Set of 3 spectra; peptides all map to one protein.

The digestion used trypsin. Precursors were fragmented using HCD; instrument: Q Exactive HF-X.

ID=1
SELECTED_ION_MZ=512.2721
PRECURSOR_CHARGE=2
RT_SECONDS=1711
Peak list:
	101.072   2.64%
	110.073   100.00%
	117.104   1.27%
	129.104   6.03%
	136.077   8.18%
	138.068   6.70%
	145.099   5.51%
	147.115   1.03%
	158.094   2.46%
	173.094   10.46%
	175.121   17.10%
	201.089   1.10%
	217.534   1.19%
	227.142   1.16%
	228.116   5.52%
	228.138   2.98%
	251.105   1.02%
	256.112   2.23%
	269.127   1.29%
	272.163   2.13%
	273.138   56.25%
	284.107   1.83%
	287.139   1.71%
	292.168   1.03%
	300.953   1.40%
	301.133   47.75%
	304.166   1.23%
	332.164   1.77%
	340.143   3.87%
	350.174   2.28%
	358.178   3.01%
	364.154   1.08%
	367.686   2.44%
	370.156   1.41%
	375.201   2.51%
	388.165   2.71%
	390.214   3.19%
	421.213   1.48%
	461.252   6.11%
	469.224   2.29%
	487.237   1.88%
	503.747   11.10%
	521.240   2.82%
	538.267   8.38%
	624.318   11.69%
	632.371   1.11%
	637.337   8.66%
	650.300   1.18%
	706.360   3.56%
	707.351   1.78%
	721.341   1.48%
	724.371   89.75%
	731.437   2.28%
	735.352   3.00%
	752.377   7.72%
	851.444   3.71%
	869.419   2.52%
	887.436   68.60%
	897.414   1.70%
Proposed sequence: TAVQYAGTGR
Confidence: 99%
Other possibilities: -
Assigned peaks:
imm. Q 101.072
imm. Y 136.077
a2 145.099
y1-NH3 158.094
b2 173.094
y1 175.121
b3 272.163
y7-H2O++ 367.686
y4 390.214
y5 461.252
y6 624.318
y7-NH3 735.352
y7 752.377
y8 851.444

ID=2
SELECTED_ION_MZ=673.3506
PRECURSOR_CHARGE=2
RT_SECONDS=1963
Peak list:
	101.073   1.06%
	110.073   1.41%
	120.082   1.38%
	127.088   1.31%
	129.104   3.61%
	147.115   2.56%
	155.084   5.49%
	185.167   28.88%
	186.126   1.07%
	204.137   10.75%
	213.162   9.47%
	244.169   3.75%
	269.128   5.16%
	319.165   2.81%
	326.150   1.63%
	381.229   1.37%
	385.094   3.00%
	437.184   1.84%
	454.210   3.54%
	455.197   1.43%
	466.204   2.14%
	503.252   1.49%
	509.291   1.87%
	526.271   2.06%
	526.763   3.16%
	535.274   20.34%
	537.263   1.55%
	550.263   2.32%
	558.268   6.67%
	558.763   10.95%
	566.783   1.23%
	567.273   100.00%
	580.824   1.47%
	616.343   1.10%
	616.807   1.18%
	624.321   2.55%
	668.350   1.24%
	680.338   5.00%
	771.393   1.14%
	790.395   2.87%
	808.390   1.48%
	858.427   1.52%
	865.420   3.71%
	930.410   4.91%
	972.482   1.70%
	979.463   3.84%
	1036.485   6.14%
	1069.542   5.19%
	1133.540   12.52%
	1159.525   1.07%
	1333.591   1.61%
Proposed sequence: LVPGNGQITM(+15.99)N(+0.98)GK
Confidence: 99%
Other possibilities: -
Assigned peaks:
imm. Q 101.073
PG-CO internal 127.088
y1-H2O 129.104
y1 147.115
PG internal 155.084
a2 185.167
y2-H2O 186.126
y2 204.137
b2 213.162
PGN internal 269.128
y3 319.165
PGNG internal 326.150
PGNGQ internal 454.210
y4 466.204
y5-CH4SO 503.252
y11-CH4SO++ 535.274
y11-H2O++ 558.268
y11-NH3++ 558.763
y11++ 567.273
y12++ 616.807
y6 680.338
y7 808.390
y8 865.420
y10-CH4SO 972.482
y9 979.463
y10 1036.485
y11-CH4SO 1069.542
y11 1133.540

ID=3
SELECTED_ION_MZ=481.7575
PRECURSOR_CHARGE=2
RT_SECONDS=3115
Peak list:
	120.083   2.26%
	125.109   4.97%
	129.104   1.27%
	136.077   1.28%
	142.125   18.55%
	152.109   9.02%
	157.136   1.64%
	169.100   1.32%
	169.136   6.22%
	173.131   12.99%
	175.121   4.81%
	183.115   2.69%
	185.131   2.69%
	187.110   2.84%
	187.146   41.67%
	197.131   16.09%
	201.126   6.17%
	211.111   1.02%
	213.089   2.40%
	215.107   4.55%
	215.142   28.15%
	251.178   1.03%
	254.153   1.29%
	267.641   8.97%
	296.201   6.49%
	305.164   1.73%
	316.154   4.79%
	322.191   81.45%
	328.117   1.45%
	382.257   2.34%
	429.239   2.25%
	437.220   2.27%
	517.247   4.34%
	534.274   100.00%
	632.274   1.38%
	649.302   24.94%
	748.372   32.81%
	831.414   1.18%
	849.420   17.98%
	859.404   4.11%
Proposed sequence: LTVDPDFR
Confidence: 99%
Other possibilities: -
Assigned peaks:
imm. F 120.083
TV-CO internal 173.131
y1 175.121
TV-H2O internal 183.115
VD-CO internal 187.110
a2 187.146
b2-H2O 197.131
TV internal 201.126
DP internal 213.089
VD internal 215.107
b2 215.142
y4++ 267.641
b3-H2O 296.201
y2-NH3 305.164
TVD internal 316.154
y2 322.191
DPD internal 328.117
b4 429.239
y3 437.220
y4-NH3 517.247
y4 534.274
y5-NH3 632.274
y5 649.302
y6 748.372
y7-H2O 831.414
y7 849.420

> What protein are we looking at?
Small ribosomal subunit protein uS9 (rpsI, A0AB35FZT5, Leuconostoc gelidum).

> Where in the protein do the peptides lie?
TAVQYAGTGR (3-12), LVPGNGQITMNGK (22-34), LTVDPDFR (89-96).

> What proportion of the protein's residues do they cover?
31 of 131 residues covered (24%).